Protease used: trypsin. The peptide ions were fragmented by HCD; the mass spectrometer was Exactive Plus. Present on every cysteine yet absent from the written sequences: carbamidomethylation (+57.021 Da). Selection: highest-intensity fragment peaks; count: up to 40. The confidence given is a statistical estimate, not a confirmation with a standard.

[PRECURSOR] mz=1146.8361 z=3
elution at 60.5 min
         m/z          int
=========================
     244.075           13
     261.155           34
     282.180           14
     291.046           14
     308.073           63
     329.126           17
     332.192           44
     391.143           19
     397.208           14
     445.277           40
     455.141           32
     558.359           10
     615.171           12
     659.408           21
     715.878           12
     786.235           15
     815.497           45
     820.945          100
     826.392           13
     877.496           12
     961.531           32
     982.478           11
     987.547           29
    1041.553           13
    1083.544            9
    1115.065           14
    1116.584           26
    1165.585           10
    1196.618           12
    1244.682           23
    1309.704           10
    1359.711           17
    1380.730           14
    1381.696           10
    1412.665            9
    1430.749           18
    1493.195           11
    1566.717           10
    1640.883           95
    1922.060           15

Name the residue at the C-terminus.
Lysine, written K.

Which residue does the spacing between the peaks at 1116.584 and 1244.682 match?
They sit 128.098 apart, and that matches lysine (K) (residue mass 128.095).

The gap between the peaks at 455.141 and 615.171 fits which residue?
The gap is 160.030, which matches cysteine (C) with carbamidomethylation, residue mass 160.031.

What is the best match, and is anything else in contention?
CM[Oxidation]FCGNCYTM[Oxidation]CPALPLADKEGDGVTILAGGK, probability 99%

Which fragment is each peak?
261.155 → y(3)
332.192 → y(4)
445.277 → y(5)
558.359 → y(6)
659.408 → y(7)
815.497 → y(9)
987.547 → y(11)
1116.584 → y(12)
1244.682 → y(13)
1359.711 → y(14)
1430.749 → y(15)
715.878 → y(15)++
1640.883 → y(17)
820.945 → y(17)++
1922.060 → y(20)
961.531 → y(20)++
1041.553 → y(21)++
1115.065 → y(22)++
1165.585 → y(23)++
1412.665 → y(27)++
308.073 → b(2)
455.141 → b(3)
615.171 → b(4)
786.235 → b(6)
244.075 → b(2)-CH4SO
391.143 → b(3)-CH4SO
282.180 → int(PAL)
329.126 → int(CPA)
397.208 → int(PLAD)